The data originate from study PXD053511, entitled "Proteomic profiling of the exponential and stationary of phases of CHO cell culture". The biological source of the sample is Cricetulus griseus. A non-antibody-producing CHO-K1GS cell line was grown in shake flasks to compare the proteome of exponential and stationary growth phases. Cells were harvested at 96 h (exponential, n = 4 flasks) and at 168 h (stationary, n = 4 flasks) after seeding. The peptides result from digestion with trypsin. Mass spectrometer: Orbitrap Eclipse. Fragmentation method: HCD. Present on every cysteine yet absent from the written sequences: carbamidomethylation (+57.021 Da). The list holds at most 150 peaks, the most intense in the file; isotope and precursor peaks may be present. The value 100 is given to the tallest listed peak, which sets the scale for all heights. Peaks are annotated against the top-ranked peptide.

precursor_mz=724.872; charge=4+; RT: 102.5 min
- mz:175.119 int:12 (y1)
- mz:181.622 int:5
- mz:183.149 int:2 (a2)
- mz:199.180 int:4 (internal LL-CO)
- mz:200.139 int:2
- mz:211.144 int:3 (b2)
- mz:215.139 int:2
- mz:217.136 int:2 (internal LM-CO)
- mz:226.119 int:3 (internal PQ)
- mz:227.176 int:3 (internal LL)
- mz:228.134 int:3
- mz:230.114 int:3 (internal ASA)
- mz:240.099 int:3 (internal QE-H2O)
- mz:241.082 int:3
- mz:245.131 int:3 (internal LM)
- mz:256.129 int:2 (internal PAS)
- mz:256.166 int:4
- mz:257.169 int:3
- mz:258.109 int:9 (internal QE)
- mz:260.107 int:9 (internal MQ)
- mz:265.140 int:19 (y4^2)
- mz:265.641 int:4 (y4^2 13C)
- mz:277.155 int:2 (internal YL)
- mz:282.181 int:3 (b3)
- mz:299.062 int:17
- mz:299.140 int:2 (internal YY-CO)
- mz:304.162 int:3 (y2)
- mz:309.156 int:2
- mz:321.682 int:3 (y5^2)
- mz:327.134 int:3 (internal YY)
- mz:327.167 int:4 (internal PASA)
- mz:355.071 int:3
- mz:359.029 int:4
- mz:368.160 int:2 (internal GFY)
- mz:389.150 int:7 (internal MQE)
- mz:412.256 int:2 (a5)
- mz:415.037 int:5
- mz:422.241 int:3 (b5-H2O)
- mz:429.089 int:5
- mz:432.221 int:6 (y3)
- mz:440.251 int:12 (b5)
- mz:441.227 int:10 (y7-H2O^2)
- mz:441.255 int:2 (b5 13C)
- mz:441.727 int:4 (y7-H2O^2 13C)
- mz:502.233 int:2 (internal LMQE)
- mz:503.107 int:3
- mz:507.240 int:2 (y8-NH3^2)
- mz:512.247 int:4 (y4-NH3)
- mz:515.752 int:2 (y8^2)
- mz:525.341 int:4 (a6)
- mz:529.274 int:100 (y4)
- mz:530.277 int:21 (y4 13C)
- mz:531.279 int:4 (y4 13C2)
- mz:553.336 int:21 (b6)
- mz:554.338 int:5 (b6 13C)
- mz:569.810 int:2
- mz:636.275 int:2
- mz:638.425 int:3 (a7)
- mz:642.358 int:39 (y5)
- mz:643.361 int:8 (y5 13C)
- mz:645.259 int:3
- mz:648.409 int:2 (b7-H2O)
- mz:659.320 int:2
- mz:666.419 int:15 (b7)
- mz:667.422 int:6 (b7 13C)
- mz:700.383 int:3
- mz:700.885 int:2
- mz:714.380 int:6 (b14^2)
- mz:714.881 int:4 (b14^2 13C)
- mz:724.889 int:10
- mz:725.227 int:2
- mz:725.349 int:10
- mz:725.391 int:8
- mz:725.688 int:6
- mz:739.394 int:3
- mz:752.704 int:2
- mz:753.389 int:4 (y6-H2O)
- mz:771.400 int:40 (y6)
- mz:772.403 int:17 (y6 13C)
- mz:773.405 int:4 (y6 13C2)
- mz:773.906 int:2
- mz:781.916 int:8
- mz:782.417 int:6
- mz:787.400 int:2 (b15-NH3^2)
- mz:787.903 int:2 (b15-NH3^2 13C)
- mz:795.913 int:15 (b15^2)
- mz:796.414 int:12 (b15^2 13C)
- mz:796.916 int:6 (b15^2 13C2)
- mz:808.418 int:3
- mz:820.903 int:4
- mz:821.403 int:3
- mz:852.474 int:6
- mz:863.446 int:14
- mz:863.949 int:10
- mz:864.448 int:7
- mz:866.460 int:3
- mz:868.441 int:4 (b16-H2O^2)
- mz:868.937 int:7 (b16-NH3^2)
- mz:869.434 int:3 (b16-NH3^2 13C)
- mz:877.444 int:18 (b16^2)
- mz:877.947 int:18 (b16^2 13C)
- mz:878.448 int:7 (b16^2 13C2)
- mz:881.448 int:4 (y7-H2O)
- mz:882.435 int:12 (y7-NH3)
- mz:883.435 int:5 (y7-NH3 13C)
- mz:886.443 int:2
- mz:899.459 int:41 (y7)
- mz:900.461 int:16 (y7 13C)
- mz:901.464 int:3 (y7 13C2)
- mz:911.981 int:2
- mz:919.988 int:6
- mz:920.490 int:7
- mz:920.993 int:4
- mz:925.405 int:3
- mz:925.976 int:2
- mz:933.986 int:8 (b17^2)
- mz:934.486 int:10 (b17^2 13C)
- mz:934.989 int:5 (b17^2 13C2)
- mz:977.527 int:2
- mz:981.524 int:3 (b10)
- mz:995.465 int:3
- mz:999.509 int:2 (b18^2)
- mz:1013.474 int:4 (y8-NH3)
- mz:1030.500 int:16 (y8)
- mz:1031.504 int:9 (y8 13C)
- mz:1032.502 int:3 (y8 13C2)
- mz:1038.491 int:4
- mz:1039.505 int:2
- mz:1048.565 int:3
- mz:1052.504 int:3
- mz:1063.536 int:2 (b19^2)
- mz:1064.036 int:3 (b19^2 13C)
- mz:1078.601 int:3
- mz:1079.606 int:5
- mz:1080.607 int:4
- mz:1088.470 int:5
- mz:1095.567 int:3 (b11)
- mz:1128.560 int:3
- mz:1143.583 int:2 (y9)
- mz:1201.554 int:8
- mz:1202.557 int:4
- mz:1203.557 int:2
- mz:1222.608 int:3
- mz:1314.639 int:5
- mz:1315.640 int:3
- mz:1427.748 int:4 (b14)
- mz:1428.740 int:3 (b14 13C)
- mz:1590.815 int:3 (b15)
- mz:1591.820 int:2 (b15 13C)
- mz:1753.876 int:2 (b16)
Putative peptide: LPASALLGEENKGFYYLMQELPQER, probability 98%
Mods: none; Calculated mass: 2895.4477 Da